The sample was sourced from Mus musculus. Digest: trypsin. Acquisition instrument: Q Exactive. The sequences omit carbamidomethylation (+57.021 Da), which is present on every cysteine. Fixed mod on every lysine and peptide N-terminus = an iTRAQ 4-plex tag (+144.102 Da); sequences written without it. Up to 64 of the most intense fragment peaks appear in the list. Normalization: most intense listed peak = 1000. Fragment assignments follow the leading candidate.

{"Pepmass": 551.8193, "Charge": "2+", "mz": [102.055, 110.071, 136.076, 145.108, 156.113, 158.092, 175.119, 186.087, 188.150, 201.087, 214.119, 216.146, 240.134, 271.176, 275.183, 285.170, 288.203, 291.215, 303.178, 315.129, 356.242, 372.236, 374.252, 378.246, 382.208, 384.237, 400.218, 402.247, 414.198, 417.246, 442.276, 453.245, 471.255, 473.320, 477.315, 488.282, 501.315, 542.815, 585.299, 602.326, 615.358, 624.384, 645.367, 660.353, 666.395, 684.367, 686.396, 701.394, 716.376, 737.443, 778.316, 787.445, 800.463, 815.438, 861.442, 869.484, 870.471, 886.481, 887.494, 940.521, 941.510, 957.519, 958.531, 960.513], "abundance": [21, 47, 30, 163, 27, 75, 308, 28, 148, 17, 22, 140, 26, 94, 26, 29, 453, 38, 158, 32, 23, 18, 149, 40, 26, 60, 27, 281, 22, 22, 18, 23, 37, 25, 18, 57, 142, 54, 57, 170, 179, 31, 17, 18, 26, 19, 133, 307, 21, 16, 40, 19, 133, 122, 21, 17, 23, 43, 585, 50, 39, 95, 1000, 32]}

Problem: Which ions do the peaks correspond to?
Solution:
175.119	y_1
288.203	y_2
417.246	y_3
488.282	y_4
602.326	y_5
701.394	y_6
800.463	y_7
887.494	y_8
216.146	b_1
303.178	b_2
402.247	b_3
501.315	b_4
615.358	b_5
686.396	b_6
815.438	b_7
158.092	y_1-NH3
271.176	y_2-NH3
400.218	y_3-NH3
471.255	y_4-NH3
585.299	y_5-NH3
684.367	y_6-NH3
869.484	y_8-H2O
870.471	y_8-NH3
285.170	b_2-H2O
384.237	b_3-H2O
188.150	a_1
275.183	a_2
374.252	a_3
473.320	a_4
787.445	a_7
542.815	prec-H2O^2
186.087	int. NA
201.087	int. AE
214.119	int. VN
315.129	int. NAE
414.198	int. VNAE
102.055	imm. E
145.108	tag ion

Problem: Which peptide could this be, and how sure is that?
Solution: ASVVNAELR
Confidence: almost certain, 99%